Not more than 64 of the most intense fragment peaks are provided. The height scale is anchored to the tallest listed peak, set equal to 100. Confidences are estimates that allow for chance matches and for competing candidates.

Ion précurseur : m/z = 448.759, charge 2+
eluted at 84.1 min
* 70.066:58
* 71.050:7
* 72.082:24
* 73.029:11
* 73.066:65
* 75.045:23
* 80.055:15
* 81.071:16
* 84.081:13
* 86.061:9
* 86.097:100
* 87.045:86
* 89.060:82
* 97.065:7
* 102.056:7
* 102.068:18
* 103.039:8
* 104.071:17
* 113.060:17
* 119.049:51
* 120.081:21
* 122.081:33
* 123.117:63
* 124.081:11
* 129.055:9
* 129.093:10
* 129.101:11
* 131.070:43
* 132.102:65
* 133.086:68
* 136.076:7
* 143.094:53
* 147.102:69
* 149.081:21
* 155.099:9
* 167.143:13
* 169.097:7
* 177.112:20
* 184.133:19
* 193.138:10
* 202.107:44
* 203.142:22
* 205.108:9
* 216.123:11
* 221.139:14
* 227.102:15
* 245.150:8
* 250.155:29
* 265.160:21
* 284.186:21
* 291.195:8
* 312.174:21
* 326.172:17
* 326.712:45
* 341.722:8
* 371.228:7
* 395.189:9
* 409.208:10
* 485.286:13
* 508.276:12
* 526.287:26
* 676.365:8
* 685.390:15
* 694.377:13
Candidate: PEVSLPAAL
Confidence: confident
Mods: none | Calculated mass: 895.5015 Da | Matched intensity: 24% | Bond coverage: 5 of 8 | Measured neutral mass: 895.503 Da
Labelled peaks: 132.102 -> y1, 203.142 -> y2, 371.228 -> y4, 227.102 -> b2, 326.172 -> b3, 526.287 -> b5, 694.377 -> b7, 395.189 -> b4-H2O, 508.276 -> b5-H2O, 676.365 -> b7-H2O, 70.066 -> Imm-P, 72.082 -> Imm-V, 86.097 -> Imm-L/I, 102.056 -> Imm-E

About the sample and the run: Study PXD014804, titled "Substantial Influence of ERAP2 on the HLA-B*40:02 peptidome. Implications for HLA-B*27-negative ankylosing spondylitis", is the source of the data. Species: Homo sapiens. Conditions of this sample: strain: HMy2.C1R transfected with HLA-B*40:02; material: B lymphoblastoid cells; extract: HLA class I-bound peptides (W6/32 immunoaffinity, acid elution). The peptides were not produced by a protease digestion step. Tandem mass spectra were obtained on Q Exactive by means of HCD fragmentation.